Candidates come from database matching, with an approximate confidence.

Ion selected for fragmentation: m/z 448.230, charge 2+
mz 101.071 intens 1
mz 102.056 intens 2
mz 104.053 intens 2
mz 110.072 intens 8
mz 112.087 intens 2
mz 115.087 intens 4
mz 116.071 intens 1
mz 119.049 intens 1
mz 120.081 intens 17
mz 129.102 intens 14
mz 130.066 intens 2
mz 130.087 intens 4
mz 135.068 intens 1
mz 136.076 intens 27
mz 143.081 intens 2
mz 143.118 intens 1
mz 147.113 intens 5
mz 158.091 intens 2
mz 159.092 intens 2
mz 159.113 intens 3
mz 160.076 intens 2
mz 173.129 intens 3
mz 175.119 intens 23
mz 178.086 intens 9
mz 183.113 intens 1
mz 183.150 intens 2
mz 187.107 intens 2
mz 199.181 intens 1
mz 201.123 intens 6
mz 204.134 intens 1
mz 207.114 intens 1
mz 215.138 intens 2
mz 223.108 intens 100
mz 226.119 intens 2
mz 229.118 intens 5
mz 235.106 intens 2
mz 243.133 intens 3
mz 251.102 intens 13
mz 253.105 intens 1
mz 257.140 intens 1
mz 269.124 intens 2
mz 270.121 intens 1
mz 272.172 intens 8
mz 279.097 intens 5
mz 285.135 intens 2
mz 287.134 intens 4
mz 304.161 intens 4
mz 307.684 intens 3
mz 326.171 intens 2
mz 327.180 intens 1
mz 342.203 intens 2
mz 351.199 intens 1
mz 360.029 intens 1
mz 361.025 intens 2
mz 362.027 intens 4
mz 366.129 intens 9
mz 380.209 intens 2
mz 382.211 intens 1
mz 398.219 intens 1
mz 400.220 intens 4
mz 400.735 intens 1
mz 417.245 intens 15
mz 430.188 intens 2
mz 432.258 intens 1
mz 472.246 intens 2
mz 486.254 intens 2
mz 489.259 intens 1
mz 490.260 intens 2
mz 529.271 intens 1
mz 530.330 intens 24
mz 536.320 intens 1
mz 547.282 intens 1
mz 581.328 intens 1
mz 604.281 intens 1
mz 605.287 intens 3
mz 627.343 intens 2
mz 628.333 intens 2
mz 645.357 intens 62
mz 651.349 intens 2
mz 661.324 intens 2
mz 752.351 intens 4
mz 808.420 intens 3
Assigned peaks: immonium E at 102.056, immonium R-NH3 at 112.087, immonium Y at 136.076, y1-NH3 at 158.091, y1 at 175.119, int(DI-CO) at 201.123, int(LE-CO) at 215.138, a2 at 223.108, int(DI) at 229.118, int(LE) at 243.133, b2 at 251.102, int(YD) at 279.097, y2-NH3 at 287.134, y2 at 304.161, int(DIL) at 342.203, b3 at 366.129, y3-NH3 at 400.220, y3 at 417.245, y4 at 530.330, y5-H2O at 627.343, y5-NH3 at 628.333, y5 at 645.357, y6 at 808.420
Proposed sequence: SYDILER - 0.99
Mods: none; Chemical formula: C39H62N10O14; Monoisotopic mass: 894.4447 Da; Share of listed intensity explained: 67%; Stretches of unproven order: none

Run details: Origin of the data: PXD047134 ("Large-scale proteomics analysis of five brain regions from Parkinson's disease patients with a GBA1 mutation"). organism=Homo sapiens. The sample: material: brain tissue; clinical group: idiopathic Parkinson's disease. The peptides result from digestion with trypsin. Spectra were acquired by HCD fragmentation; the instrument was Q Exactive HF.